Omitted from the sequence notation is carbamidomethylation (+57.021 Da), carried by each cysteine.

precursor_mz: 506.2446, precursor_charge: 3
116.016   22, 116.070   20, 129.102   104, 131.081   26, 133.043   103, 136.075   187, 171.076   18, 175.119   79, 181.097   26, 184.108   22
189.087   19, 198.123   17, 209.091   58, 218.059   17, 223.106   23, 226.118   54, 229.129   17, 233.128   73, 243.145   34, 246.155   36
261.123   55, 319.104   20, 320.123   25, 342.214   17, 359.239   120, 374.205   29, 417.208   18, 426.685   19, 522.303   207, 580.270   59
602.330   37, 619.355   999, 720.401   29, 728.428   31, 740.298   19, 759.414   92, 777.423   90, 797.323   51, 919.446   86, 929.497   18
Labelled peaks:
y_1+ +R 175.119
y_2+ +A 246.155
y_3+ +L 359.239
y_4+ +Y 522.303
y_5+ +P 619.355
y_6+ +T 720.401
y_7+ +G 777.423
b_2+ +NK 243.145
b_4+ +SS 417.208
b_5+ +Y 580.270
b_6+ +C 740.298
b_7+ +G 797.323
y_2-NH3+ 229.129
y_3-NH3+ 342.214
y_5-NH3+ 602.330
y_7-H2O+ 759.414
y_8-H2O+ 919.446
b_2-NH3+ 226.118
int(CG) 218.059
int(PY-CO) 233.128
int(PY) 261.123
int(CGT) 319.104
int(PYL) 374.205
imm(C(cam)) 133.043
imm(Y) 136.075
What it could be: {"NKSSYCGTPYLAR": "almost certain"}
Monoisotopic mass: 1515.7140 Da
Share of listed intensity explained: 85%
Bonds covered: 10 of 12
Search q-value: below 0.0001
Neutral mass: 1515.712 Da
Order taken from the database: N1-K2

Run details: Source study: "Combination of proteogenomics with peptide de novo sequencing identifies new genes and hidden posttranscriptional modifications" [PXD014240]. The sample comes from Sordaria macrospora. Sample details: strain: R19027 (wild type); genotype: wild type; genome: PRJNA391581; material: mycelium; time: 7 days; medium: BMM liquid medium; method: trypsin digestion, pH 8. Digestion enzyme: trypsin.